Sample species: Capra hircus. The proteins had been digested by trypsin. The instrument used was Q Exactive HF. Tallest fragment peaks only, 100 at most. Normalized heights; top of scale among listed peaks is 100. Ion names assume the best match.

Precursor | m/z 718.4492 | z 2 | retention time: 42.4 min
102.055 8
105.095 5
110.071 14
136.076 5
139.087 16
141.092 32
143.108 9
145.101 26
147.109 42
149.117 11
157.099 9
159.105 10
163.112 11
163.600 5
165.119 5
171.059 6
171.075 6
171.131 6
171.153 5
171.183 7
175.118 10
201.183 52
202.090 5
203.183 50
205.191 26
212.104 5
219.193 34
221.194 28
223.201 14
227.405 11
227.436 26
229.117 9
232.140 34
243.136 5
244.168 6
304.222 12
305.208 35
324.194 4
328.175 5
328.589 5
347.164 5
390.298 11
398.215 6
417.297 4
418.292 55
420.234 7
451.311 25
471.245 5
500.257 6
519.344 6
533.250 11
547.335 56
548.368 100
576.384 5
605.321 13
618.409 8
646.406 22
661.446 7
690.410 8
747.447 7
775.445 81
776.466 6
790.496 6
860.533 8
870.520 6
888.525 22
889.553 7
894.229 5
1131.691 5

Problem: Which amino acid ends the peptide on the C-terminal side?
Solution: K = lysine.

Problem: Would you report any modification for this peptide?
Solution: Yes, it is modified: an iTRAQ 8-plex tag on the N-terminus and an iTRAQ 8-plex tag on K7.

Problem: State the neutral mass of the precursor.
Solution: M = (m/z − 1.00728) × 2 = 1434.884 Da.

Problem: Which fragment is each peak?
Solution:
- y1, 451.311
- y2, 548.368
- y3, 661.446
- y4, 790.496
- y5, 889.553
- b1, 418.292
- b2, 547.335
- b3, 646.406
- b4, 775.445
- b5, 888.525
- b5-H2O, 870.520
- a1, 390.298
- a2, 519.344
- a3, 618.409
- a4, 747.447
- a5, 860.533
- immonium E, 102.055
- whole tag, 305.208

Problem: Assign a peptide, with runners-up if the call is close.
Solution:
1. [iTRAQ8plex]-IEVEIPK[iTRAQ8plex] | 0.95

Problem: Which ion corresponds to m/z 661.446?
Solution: That's y3 at m/z 661.446, in other words the last 3 residues (IPK), charge 1+.

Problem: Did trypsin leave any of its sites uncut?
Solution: No site was missed.

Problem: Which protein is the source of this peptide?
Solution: RNA polymerase-associated protein LEO1 (LEO1, A0A452EKI6), residues 360 to 366; number of other genes with the same peptide: 1.

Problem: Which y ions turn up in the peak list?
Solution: y1, y2, y3, y4 and y5.